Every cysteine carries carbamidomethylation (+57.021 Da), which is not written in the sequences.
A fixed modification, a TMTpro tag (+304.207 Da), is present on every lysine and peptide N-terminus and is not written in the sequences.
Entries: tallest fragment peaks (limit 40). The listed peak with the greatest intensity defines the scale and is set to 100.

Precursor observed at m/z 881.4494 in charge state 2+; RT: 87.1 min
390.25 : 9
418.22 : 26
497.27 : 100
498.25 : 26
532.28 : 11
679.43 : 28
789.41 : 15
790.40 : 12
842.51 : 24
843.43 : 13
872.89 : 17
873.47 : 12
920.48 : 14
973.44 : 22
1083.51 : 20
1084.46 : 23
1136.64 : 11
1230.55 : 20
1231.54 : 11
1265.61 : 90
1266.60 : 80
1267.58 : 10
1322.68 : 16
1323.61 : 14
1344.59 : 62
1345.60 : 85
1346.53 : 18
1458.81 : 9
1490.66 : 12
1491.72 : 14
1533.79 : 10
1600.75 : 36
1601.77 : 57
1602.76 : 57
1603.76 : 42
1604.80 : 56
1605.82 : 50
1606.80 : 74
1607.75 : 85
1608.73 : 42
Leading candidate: INFYMYEGPAPR
Chance of being right: 99%
Alternatives: none found
Chemical formula: C76[13C]7H121N17[15N]2O21S; Calculated mass: 1760.8881 Da; Mass error: -2.2 ppm; Share of listed intensity explained: 47%; Cleavages seen: 9 of 11; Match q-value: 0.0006; Observed mass: 1760.884 Da
Peaks accounted for: 497.27 is y(5), 789.41 is y(7), 920.48 is y(8), 1083.51 is y(9), 1230.55 is y(10), 1344.59 is y(11), 418.22 is b(1), 532.28 is b(2), 679.43 is b(3), 842.51 is b(4), 973.44 is b(5), 1136.64 is b(6), 1265.61 is b(7), 1322.68 is b(8), 1490.66 is b(10), 390.25 is a(1), 498.25 is y(5) M+1, 843.43 is b(4) M+1, 1231.54 is y(10) M+1, 1266.60 is b(7) M+1, 1323.61 is b(8) M+1

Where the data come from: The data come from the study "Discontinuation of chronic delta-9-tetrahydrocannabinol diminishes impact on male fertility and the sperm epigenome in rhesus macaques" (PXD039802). Organism of origin: Macaca mulatta. Conditions of this sample: run type: fraction series; material: seminal fluid; mixed conditions: pre-THC, moderate THC, heavy THC and post-discontinuation samples plus pooled reference. The proteins underwent trypsin digestion. Instrument for these spectra: Orbitrap Fusion. The fragment scans are low resolution (about ±0.5 m/z).